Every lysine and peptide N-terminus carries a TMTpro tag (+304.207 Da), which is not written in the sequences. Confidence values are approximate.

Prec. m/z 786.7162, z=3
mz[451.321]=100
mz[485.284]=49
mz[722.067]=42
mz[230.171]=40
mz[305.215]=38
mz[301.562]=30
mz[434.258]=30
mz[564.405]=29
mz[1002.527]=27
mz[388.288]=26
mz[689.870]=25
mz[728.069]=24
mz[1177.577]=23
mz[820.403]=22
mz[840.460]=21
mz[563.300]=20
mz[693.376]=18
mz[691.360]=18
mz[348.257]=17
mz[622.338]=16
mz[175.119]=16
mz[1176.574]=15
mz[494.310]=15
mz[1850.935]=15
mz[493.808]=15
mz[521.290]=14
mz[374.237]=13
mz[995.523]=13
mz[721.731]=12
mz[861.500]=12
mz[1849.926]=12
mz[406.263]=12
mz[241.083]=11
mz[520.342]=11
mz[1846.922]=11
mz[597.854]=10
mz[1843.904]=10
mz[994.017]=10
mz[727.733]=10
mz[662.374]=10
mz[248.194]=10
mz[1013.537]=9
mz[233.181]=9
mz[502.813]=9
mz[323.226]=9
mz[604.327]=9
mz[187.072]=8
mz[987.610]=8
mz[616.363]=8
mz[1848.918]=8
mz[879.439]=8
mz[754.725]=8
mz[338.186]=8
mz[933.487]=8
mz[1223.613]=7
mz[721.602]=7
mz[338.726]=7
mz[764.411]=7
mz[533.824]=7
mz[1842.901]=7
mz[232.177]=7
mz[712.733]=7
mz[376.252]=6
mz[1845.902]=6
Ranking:
#1 EEQELQDIQS[Phospho]RS[Phospho]K | 0.99
Molecular formula: C80[13C]14H160N22[15N]4O39P2 | Monoisotopic mass: 2357.1162 Da | Backbone bonds with an ion: 7 of 12 | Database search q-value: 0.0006 | Protein match: Neuronal membrane glycoprotein M6-b (Gpm6b, P35803) | Location: 309-321 | Taxon: Mus musculus | Precursor neutral mass: 2357.127 Da
Assignments:
  451.321 y1
  305.215 tag ion
  434.258 b1
  820.403 b4
  563.300 b2
  691.360 b3
  1176.574 b7
  406.263 a1
  520.342 y2-H3PO4
  933.487 b5
  338.726 y3-H3PO4++

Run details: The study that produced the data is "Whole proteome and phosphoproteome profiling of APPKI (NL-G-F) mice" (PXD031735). The material is from Mus musculus. Sample conditions: material: brain. Protein cleavage by trypsin. Measured on Q Exactive HF (HCD).